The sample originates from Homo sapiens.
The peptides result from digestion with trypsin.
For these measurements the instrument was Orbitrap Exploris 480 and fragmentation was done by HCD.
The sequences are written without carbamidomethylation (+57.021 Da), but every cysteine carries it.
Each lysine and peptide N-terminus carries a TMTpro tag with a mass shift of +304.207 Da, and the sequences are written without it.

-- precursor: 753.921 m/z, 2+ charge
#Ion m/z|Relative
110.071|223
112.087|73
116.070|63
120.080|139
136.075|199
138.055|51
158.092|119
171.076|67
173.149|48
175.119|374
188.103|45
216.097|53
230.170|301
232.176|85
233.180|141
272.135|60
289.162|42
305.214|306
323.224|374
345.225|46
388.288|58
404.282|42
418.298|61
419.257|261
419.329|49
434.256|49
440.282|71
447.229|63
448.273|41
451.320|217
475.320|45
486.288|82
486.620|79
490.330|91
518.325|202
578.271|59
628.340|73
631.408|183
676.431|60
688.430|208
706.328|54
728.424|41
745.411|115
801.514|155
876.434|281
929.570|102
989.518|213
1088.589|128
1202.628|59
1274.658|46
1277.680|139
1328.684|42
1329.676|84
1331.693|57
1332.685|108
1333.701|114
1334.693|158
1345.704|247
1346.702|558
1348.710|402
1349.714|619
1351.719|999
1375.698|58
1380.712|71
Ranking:
- NVIGLQMGTNR [firm]
Matched intensity: 32%
Backbone bonds with an ion: 9 of 10
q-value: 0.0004
Protein match: Transgelin-2 (TAGLN2, P37802)
Organism: Homo sapiens
Neutral mass: 1505.827 Da
Order taken from the database: G8-T9
Peak labels:
immonium R-NH3: 112.09
y1-NH3: 158.09
y1: 175.12
y2-NH3: 272.14
y2: 289.16
whole tag: 305.21
b1: 419.26
y4: 447.23
a2: 490.33
b2: 518.33
y5: 578.27
b3: 631.41
b4: 688.43
y6: 706.33
parent-NH3²⁺: 745.41
b5: 801.51
y8: 876.43
b6: 929.57
y9: 989.52
y10: 1088.59